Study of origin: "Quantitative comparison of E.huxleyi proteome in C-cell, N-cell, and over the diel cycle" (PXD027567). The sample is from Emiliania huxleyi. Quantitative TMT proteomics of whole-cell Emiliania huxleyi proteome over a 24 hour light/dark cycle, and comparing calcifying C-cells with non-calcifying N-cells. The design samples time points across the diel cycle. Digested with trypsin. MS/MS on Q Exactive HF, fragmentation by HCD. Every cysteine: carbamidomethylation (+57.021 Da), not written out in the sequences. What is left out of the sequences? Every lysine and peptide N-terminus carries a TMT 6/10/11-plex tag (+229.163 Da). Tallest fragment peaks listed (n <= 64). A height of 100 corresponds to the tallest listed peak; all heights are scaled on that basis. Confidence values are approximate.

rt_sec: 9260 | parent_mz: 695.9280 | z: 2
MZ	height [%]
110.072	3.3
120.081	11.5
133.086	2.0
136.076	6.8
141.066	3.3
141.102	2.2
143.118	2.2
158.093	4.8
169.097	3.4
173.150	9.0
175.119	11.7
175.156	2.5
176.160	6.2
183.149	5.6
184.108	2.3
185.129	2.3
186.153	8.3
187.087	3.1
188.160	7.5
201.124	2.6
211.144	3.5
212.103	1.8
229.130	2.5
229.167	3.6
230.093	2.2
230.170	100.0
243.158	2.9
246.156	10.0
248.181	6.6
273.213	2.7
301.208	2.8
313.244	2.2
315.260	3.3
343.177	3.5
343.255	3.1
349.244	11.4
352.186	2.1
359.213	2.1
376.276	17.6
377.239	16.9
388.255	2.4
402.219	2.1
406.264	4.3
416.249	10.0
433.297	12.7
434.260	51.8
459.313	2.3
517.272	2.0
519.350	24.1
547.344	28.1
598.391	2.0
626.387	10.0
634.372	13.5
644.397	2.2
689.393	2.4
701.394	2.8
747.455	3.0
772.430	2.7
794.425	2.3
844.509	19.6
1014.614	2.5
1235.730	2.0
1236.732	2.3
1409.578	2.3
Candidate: FGLPLSNGK
Probability correct: 0.99
Modifications: only the fixed ones; Formula: C59[13C]8H109N13[15N]2O16; Intensity explained: 69%; Backbone bonds with an ion: 8 of 8; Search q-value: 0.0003; Order not shown by the fragments: none
Assigned peaks: {"120.08": "immonium F", "183.15": "internal LP-CO", "201.12": "internal LS", "211.14": "internal LP", "230.17": "intact tag", "349.24": "a1", "376.28": "y1", "377.24": "b1", "406.26": "a2", "416.25": "b2-H2O", "433.30": "y2", "434.26": "b2", "519.35": "a3", "547.34": "b3", "626.39": "b4-H2O", "634.37": "y4", "644.40": "b4", "747.46": "y5", "844.51": "b6", "1014.61": "y8"}